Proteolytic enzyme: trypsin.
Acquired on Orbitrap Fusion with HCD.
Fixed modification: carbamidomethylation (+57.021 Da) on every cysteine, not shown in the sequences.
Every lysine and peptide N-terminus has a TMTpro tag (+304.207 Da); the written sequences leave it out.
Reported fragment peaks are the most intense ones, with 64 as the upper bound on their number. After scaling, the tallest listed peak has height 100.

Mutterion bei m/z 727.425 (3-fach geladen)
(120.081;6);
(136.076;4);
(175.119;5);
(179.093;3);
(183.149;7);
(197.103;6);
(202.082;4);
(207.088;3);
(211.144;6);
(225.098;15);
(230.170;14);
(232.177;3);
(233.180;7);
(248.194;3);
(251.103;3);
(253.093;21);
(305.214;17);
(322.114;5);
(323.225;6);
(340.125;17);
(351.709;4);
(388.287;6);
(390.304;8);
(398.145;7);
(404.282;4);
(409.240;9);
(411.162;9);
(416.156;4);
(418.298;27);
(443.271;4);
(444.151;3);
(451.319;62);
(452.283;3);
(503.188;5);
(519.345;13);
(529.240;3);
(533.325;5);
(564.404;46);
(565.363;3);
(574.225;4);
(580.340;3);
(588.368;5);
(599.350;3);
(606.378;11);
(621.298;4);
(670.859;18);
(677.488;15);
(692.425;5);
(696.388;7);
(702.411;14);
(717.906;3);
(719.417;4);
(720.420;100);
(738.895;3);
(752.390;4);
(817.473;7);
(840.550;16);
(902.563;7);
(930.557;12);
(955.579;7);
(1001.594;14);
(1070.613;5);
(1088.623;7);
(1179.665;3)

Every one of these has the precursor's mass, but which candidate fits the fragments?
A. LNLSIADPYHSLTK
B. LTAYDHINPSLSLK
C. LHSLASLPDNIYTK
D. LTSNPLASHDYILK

Pick D, LTSNPLASHDYILK. Matched b and y ion counts: 2 for A, 5 for B, 2 for C and 16 for D.

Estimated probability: 99%
Labelled peaks: imm Y 136.076, int(PL-CO) 183.149, int(SH-CO) 197.103, int(SN) 202.082, int(SH-H2O) 207.088, int(PL) 211.144, int(SH) 225.098, int(HD) 253.093, intact tag 305.214, int(SHD-H2O) 322.114, int(SHD) 340.125, a1 390.304, int(ASHD) 411.162, int(HDY) 416.156, b1 418.298, y1 451.319, int(SHDY) 503.188, b2 519.345, int(HDYI) 529.240, y2 564.404, b3-H2O 588.368, b3 606.378, int(PLASHD) 621.298, b10++ 670.859, y3 677.488, a4 692.425, b4-H2O 702.411, b4 720.420, b11++ 752.390, b5 817.473, y4 840.550, a6 902.563, b6 930.557, y5 955.579, b7 1001.594, b8-H2O 1070.613, b8 1088.623, y7 1179.665